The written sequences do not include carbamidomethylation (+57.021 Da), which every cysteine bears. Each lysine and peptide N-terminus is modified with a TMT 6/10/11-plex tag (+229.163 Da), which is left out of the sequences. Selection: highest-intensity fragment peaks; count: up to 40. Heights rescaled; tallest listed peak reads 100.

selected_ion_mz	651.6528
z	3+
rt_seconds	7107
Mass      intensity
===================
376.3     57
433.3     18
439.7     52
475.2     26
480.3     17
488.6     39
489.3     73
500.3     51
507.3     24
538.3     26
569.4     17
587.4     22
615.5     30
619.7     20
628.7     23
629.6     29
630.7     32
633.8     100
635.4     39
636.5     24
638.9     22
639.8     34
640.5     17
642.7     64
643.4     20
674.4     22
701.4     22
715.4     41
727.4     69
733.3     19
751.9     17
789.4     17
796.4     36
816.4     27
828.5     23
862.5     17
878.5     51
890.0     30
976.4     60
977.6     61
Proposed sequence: PM(ox)LQYVCDNSPEVR
Match confidence: high
Mods: oxidation on M2 | Formula: C80[13C]4H134N21[15N]O27S2 | Mass error: +1.6 ppm | Intensity explained: 39% | Backbone bonds with an ion: 7 of 13 | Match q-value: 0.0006 | Protein: Importin-5 (IPO5, O00410) | Residues: 909-922 | Protein's organism: Homo sapiens | Residues whose order the peaks leave open: P1-Q4, N9-S10, P11-V13
Identified fragments:
m/z 727.4: b10++
m/z 977.6: b6
m/z 976.4: y8
m/z 500.3: y4
m/z 878.5: b5
m/z 715.4: b4
m/z 488.6: y8++
m/z 890.0: b13++
m/z 816.4: y7
m/z 538.3: y9++
m/z 701.4: y6
m/z 587.4: b3 or y5
m/z 619.7: y10++
m/z 569.4: b3-H2O or b7++

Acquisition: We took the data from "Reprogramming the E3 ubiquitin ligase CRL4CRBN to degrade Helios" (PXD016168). The sample is from Homo sapiens. The sample: run type: fraction series; strain: Jurkat; material: cells; health: T-cell acute lymphoblastic leukemia cell line; time: 4 hours; tmt channels: vehicle (DMSO) x3, ALV1 1 µM, ALV2 1 µM; fraction: 7. The enzyme used for digestion was trypsin. Precursors were fragmented using CID; instrument: Orbitrap Fusion Lumos. Fragment tolerance: 0.5 m/z.